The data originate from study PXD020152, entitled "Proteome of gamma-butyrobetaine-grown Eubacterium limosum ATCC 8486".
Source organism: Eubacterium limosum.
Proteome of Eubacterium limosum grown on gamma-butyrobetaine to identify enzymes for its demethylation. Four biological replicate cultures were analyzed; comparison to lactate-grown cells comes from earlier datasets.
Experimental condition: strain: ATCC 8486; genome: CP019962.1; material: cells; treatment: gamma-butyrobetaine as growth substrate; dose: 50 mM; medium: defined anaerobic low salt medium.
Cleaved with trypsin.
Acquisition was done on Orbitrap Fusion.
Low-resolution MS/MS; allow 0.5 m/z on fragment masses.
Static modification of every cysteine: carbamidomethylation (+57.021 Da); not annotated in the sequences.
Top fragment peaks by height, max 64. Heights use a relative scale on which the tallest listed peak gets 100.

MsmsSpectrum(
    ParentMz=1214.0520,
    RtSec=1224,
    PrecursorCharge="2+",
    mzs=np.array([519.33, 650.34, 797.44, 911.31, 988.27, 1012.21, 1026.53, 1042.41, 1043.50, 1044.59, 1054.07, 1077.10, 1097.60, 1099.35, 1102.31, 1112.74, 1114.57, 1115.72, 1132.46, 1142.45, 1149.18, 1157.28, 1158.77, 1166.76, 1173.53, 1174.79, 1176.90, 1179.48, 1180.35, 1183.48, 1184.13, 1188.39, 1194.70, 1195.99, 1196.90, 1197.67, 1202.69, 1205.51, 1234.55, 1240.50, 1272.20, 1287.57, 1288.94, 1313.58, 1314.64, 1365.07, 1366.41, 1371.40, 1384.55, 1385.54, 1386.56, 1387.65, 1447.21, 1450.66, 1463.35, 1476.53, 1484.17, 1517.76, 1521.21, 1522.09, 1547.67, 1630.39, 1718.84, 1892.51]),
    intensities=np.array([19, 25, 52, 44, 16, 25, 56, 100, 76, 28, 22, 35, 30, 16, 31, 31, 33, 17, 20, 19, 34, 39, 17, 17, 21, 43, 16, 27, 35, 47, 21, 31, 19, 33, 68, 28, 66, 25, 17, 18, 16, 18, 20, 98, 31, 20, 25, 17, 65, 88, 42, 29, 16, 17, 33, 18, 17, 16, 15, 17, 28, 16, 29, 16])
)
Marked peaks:
650.34  y6
797.44  y7 +F
911.31  y8 +N
1042.41  y9 +M
1313.58  y12 +GDV
1384.55  y13 +A
1547.67  y14 +Y
1718.84  y16 +GN
1114.57  b10
1385.54  b13 +GDV
1026.53  b9-NH3
1097.60  b10-NH3
1115.72  b10 isotope
1314.64  y12 isotope
1386.56  b13 isotope
ID: GVIYLYGNYAGDVMNFDMGAEK
Match probability: 0.90
PTMs: none; Molecular formula: C109H159N25O34S2; Calculated mass: 2426.0923 Da; Precursor mass error: -1.2 ppm; Matched intensity: 36%; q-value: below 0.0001; Precursor neutral mass: 2426.089 Da; Residues whose order the peaks leave open: G1-Y6, G7-N8, G11-V13, D17-K22